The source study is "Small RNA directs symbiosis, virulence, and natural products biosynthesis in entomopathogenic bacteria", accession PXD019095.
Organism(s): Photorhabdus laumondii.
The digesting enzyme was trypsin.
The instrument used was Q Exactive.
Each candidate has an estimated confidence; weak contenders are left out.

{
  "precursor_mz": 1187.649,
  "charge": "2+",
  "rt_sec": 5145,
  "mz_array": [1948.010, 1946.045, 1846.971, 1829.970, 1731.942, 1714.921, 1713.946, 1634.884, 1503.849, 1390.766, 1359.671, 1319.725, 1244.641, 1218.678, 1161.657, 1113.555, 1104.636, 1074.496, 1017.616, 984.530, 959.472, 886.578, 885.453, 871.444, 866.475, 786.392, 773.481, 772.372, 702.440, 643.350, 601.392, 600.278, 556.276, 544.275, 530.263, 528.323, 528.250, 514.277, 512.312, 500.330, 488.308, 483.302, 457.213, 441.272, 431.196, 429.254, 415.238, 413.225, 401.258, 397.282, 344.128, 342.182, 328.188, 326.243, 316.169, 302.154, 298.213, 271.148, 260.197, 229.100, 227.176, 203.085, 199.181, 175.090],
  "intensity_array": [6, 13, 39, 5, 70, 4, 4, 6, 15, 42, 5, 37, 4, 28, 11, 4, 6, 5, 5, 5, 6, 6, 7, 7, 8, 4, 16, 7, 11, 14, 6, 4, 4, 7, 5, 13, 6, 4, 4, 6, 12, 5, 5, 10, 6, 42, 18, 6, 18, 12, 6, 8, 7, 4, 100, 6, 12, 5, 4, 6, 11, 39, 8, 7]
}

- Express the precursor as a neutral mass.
  2373.283 Da, calculated as (m/z − 1.00728) × 2.

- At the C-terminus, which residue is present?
  K, lysine.

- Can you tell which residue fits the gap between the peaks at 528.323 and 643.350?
  Measured gap 115.027 versus residue mass 115.027: a match to aspartate (D).

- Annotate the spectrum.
  260.20: y2 +LK | 488.31: y4 +DL | 601.39: y5 +I | 702.44: y6 +T | 773.48: y7 +A | 1104.64: y10 +SMI | 1161.66: y11 +G | 1218.68: y12 +G | 1319.73: y13 +T | 1390.77: y14 +A | 1503.85: y15 +L | 1634.88: y16 +M | 1731.94: y17 +P | 866.48: y17 2+ | 1846.97: y18 +D | 1946.05: y19 +V | 203.09: b2 +MA | 316.17: b3 +L | 429.25: b4 +L | 528.32: b5 +V | 643.35: b6 +D | 871.44: b8 +PM | 984.53: b9 +L | 1713.95: y17-H2O | 1714.92: y17-NH3 | 175.09: a2 | 401.26: a4 | 500.33: a5 | 199.18: internal-LL-CO | 227.18: internal-LL | 229.10: internal-PM | 298.21: internal-ALL | 326.24: internal-LLV | 328.19: internal-LVD | 342.18: internal-PML | 344.13: internal-DPM | 397.28: internal-ALLV | 413.23: internal-PMLA | 441.27: internal-LLVD | 457.21: internal-DPML | 514.28: internal-PMLAT

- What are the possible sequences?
  MALLVDPMLATGGSMIATIDLLK (very high, 99%)

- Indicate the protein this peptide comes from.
  Uracil phosphoribosyltransferase (upp, Q7N3F8), residues 125 to 147.

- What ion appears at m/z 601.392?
  The signal at m/z 601.392 corresponds to y5, namely the last 5 residues (IDLLK), charge 1+.

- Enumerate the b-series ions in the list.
  b2, b3, b4, b5, b6, b8 and b9.

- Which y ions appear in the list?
  y2, y4, y5, y6, y7, y10, y11, y12, y13, y14, y15, y16, y17, y18 and y19.